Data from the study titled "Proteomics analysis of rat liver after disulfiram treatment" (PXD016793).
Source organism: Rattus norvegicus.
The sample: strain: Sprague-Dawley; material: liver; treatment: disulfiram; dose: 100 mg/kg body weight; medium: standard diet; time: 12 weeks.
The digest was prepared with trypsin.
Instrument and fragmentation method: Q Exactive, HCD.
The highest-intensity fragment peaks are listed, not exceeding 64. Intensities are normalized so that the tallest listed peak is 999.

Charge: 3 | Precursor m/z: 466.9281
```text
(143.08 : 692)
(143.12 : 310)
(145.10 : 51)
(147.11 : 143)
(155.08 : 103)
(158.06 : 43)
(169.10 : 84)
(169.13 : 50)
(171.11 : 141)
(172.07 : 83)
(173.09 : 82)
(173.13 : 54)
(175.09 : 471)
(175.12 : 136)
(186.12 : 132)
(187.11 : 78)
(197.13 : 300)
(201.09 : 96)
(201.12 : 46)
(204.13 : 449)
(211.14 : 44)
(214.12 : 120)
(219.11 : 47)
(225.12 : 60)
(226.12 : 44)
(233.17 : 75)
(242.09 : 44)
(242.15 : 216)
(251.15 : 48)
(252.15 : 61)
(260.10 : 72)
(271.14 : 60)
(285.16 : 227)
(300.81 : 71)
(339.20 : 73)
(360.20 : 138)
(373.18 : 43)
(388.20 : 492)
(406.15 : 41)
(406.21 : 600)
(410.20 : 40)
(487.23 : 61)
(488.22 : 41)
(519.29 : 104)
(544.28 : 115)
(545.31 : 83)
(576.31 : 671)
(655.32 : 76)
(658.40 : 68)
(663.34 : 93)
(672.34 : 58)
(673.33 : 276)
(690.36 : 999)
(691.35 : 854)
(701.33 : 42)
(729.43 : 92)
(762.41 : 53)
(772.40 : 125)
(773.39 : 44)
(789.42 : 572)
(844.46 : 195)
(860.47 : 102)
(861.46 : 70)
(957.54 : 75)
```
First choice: LQAEIDALK(+57.02)GQR
Confidence: possible, 40%
Observed mass: 1397.762 Da
Explained peaks: 175.12 [y1] | 225.12 [b2-NH3] | 242.15 [b2] | 360.20 [y3] | 545.31 [y4] | 658.40 [y5] | 729.43 [y6] | 844.46 [y7] | 957.54 [y8]